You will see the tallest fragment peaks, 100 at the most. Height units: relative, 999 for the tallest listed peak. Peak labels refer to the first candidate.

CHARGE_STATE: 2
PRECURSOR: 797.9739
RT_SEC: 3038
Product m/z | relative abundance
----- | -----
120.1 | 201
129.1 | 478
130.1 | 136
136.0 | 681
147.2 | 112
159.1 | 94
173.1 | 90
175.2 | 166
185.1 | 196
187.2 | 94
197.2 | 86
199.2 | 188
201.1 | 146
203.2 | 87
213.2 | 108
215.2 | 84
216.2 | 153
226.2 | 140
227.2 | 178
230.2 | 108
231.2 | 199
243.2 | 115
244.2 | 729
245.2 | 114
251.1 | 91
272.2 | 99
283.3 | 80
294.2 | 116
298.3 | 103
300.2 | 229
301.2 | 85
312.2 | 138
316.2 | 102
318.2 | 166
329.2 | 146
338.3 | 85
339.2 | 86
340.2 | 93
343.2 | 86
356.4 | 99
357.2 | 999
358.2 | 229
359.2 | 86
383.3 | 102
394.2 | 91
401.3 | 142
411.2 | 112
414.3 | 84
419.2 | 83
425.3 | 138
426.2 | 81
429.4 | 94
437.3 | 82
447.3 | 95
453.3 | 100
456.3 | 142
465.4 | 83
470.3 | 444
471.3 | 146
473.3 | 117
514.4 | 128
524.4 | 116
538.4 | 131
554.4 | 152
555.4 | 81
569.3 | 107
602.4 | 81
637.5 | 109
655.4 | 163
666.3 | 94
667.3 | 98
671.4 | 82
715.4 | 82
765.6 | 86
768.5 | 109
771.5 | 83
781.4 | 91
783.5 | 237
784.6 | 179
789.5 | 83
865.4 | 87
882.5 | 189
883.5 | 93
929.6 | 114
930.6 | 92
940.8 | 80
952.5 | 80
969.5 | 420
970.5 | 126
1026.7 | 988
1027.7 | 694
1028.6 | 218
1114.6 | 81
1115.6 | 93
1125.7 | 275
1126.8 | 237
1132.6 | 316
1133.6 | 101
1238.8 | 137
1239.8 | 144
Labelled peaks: 147.2 = y_1 +K; 473.3 = y_4 +TKP; 602.4 = y_5 +E; 715.4 = y_6 +L; 929.6 = y_8 +TI; 465.4 = y_8 2+; 1026.7 = y_9 +P; 1125.7 = y_10 +V; 1238.8 = y_11 +L; 357.2 = b_3 +NEL; 470.3 = b_4 +L; 569.3 = b_5 +V; 666.3 = b_6 +P; 129.1 = y_1-H2O; 339.2 = b_3-H2O; 340.2 = b_3-NH3; 453.3 = b_4-NH3; 216.2 = a_2; 329.2 = a_3; 226.2 = b_2-H2O or y_2-H2O; 227.2 = y_2-NH3 or b_2-NH3; 244.2 = b_2 or y_2; 358.2 = b_3 iso1; 471.3 = b_4 iso1; 1027.7 = y_9 iso1; 1126.8 = y_10 iso1
ID: NELLVPTILETKPK, 99%
Bonds covered: 8 of 13
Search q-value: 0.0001
Protein match: FAS1 domain-containing protein (A0A913XT28)
Residues: 117-130
Organism: Exaiptasia diaphana
Measured neutral mass: 1593.933 Da
Residues whose order the peaks leave open: N1-L3, T7-I8, T11-P13

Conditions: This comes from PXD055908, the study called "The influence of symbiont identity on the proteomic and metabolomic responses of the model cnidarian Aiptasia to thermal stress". This sample is of Exaiptasia diaphana origin. Sample conditions: material: host tissue fraction (symbionts removed). Digest: trypsin. Which instrument and fragmentation? Orbitrap Fusion Lumos and HCD. Expect fragment mass errors of up to 0.5 m/z.